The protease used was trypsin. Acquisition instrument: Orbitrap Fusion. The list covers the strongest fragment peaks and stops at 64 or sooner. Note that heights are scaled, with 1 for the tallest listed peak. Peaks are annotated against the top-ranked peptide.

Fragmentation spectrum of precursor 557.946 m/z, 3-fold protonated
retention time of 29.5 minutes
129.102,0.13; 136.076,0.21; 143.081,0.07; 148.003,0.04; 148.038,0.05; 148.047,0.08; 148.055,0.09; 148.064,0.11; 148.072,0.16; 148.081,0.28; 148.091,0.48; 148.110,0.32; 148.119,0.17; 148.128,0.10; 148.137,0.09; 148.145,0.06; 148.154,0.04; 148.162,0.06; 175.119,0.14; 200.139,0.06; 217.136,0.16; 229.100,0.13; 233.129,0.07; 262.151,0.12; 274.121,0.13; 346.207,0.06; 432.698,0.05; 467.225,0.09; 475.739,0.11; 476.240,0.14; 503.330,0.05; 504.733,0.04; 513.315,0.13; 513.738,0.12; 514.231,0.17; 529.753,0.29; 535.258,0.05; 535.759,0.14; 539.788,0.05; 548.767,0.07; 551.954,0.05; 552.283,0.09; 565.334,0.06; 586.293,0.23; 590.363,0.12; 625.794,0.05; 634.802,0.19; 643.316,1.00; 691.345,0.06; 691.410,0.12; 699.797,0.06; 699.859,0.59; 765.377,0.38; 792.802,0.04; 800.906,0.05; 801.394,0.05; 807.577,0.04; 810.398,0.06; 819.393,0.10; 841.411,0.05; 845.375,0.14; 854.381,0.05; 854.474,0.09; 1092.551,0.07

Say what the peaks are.
175.119 -> y1 | 262.151 -> y2 | 845.375 -> y7 | 529.753 -> y9 2+ | 586.293 -> y10 2+ | 643.316 -> y11 2+ | 699.859 -> y12 2+ | 765.377 -> y13 2+ | 143.081 -> b2 | 274.121 -> b3 | 634.802 -> y11-NH3 2+ | 691.345 -> y12-NH3 2+

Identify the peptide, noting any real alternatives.
AAMLNLGRPNENESR
Confidence: secure
Looks chimeric with: KLSEMTEYTSSLKR/3 at m/z 558.29, with 503.330 -> y4 | 590.363 -> y5 | 691.410 -> y6 | 819.393 -> b7 | 854.474 -> y7